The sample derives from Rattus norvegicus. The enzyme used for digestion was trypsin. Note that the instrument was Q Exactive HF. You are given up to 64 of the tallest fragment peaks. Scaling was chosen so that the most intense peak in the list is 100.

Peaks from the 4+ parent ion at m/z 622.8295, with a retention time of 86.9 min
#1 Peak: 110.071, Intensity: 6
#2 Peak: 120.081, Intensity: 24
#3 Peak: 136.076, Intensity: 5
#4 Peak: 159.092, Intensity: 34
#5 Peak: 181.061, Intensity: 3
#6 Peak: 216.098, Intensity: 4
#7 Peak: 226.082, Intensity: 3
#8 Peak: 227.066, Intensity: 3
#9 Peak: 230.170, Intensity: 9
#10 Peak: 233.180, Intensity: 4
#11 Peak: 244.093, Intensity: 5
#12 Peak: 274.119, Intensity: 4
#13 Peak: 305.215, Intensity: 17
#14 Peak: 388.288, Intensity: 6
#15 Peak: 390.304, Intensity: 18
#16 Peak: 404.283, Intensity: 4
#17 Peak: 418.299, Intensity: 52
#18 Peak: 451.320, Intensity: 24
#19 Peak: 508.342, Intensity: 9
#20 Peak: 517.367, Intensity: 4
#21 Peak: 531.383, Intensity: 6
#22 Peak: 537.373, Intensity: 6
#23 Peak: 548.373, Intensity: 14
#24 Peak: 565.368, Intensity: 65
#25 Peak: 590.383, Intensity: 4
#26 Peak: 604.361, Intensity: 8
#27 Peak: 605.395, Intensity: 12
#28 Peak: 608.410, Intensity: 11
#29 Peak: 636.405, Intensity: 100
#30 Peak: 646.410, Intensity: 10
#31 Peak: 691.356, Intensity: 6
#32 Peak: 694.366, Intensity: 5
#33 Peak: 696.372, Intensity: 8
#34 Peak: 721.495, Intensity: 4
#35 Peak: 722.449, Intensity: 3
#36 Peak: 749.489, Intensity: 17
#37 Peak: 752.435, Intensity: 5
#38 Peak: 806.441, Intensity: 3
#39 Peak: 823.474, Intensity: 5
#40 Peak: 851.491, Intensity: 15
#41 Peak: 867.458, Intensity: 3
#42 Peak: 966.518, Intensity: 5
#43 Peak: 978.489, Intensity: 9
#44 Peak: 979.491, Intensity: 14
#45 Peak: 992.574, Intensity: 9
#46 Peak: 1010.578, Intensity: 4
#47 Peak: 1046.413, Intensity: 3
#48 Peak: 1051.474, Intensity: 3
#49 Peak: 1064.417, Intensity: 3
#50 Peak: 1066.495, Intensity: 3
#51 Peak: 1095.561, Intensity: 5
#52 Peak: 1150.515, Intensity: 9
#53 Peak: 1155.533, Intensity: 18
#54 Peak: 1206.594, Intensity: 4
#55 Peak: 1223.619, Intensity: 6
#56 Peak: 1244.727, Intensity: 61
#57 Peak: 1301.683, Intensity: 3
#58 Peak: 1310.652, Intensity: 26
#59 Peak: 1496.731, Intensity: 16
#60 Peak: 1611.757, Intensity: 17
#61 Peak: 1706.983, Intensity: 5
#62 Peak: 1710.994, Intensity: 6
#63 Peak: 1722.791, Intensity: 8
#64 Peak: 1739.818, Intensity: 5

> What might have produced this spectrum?
(+304.21)-IFALQDWSQEDERDK(+304.21) (99%)

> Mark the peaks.
ion	m/z
b3	636.405
b2	565.368
b1	418.299
immonium W	159.092
y8	1310.652
y1	451.320
immonium F	120.081
a1	390.304
b4	749.489
tag ion	305.215
y10	1611.757
y9	1496.731
y4	851.491
a3	608.410
b6	992.574
y11-NH3	1722.791
y7	1223.619
a2	537.373
internal-QD	244.093
y5	966.518
y6	1095.561
y11	1739.818
internal-WS	274.119
y7-NH3	1206.594
internal-SQ	216.098
a4	721.495
y3	722.449

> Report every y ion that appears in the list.
y1, y3, y4, y5, y6, y7, y8, y9, y10 and y11.

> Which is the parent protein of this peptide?
Succinate--CoA ligase [ADP-forming] subunit beta, mitochondrial (Sucla2, A0A8I6A1U8), residues 276 to 290.

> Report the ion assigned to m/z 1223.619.
m/z 1223.619 = y7; the last 7 residues (QEDERDK), charge 1+.

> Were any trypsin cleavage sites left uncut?
1 in total, after R13.